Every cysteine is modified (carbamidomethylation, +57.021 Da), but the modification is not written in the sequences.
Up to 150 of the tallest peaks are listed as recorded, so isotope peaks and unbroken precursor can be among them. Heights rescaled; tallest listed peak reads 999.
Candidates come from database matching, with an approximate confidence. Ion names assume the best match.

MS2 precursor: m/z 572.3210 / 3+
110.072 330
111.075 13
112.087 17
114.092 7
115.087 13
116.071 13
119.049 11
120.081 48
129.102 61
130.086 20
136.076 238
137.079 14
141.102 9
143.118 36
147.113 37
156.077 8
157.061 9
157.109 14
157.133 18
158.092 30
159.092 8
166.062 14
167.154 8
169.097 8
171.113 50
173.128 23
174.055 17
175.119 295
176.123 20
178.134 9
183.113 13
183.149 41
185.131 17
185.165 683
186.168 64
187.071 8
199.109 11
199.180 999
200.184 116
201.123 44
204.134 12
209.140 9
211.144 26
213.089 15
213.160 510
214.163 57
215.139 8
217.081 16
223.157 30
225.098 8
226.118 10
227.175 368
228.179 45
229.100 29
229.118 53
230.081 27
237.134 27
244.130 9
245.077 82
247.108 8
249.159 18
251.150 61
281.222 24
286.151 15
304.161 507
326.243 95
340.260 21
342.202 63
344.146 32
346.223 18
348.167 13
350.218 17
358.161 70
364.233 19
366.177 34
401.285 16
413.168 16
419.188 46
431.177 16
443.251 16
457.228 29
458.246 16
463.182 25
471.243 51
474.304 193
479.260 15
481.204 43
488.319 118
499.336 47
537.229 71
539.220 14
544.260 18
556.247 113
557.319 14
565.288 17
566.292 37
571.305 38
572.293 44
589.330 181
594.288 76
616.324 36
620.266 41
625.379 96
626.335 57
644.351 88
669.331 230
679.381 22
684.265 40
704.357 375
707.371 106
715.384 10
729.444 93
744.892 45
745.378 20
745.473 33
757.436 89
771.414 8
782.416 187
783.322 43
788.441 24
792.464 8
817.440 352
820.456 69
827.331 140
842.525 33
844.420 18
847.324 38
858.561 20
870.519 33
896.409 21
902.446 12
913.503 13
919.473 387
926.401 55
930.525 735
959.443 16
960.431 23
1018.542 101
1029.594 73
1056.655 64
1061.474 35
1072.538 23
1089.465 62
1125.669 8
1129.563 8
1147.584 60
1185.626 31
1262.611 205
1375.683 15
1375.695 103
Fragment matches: 175.12: y1 +R, 304.16: y2 +E, 419.19: y3 +D, 556.25: y4 +H, 669.33: y5 +L, 782.42: y6 +L, 919.47: y7 +H, 1018.54: y8 +V, 1147.58: y9 +E, 1262.61: y10 +D, 1375.70: y11 +I, 744.89: y12(2+) +I, 227.18: b2 +LI, 340.26: b3 +I, 157.11: y1-H2O, 158.09: y1-NH3, 286.15: y2-H2O, 539.22: y4-NH3, 902.45: y7-NH3, 565.29: y9-H2O(2+), 199.18: a2, 342.20: IID internal, 344.15: DEV internal, 348.17: EVH-H2O internal, 350.22: VHL internal, 358.16: IDE internal, 364.23: HLL internal, 366.18: EVH internal, 457.23: IDEV internal, 471.24: IIDE internal, 479.26: EVHL internal, 481.20: DEVH internal, 110.07: immonium H, 112.09: immonium R-NH3, 111.08: immonium H 13C, 176.12: y1 13C, 200.18: a2 13C, 228.18: b2 13C
Peptide candidates:
#1 LIIIDEVHLLHDER (99%)
Elemental formula: C77H127N21O23; Precursor mass error: -0.1 ppm; Explained intensity: 41%; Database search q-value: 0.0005; Measured neutral mass: 1713.941 Da

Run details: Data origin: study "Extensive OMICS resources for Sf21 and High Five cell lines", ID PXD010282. Organisms in this study: Spodoptera frugiperda and Trichoplusia ni. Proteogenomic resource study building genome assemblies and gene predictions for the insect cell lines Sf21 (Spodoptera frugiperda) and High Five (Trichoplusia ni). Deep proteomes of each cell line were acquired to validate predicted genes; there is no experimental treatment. The digestion used trypsin. The peak lists were processed by MaxQuant, which moves fragments of known charge to their 1+ m/z.